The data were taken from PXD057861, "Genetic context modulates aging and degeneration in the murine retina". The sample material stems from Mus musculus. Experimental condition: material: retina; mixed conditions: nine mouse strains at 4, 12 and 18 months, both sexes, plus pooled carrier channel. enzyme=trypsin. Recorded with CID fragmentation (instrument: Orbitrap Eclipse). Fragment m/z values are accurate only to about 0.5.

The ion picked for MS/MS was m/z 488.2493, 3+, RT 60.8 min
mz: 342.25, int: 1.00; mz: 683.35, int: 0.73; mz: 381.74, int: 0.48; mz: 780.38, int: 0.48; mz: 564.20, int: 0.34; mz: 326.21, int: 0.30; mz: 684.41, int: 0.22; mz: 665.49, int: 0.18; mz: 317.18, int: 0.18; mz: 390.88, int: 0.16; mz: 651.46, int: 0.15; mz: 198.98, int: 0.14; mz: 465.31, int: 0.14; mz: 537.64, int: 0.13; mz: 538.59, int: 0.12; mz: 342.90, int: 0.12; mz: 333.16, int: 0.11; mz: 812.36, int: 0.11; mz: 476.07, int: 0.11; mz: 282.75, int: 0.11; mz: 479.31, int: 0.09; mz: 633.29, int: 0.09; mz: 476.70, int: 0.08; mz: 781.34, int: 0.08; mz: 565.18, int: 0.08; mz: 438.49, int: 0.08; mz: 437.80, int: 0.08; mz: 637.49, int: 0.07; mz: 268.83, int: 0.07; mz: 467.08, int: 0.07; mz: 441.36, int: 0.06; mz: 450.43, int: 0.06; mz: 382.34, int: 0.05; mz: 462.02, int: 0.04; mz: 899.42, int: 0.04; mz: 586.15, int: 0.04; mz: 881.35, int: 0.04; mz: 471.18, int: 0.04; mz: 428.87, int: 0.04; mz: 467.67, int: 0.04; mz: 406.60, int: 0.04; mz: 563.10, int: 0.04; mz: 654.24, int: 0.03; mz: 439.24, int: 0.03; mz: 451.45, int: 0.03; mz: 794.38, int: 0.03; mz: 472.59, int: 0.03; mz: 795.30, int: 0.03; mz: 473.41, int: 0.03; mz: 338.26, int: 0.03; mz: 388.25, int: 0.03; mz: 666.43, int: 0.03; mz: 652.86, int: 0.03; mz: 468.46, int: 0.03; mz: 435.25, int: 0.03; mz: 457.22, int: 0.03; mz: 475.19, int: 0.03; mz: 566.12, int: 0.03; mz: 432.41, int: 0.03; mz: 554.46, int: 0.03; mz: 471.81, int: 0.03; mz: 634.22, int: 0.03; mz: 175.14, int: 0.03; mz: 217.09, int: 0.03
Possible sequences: {"(tmtpro)-C(cam)VSEPTFYR": "99%"}
Precursor mass error: +0.9 ppm
Cleavages seen: 6 of 8
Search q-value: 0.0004
Annotation: 342.25 = y5(2+), 683.35 = y5, 381.74 = b4-18(2+), 780.38 = b4, 564.20 = b2, 326.21 = b3(2+), 684.41 = y5 13C, 390.88 = b4(2+), 651.46 = b3, 465.31 = b1, 333.16 = y5-18(2+), 812.36 = y6, 282.75 = b2(2+), 633.29 = b3-18, 781.34 = b4 13C, 565.18 = b2 13C, 450.43 = y7(2+), 899.42 = y7, 794.38 = y6-18, 338.26 = y2, 634.22 = b3-18 13C, 175.14 = y1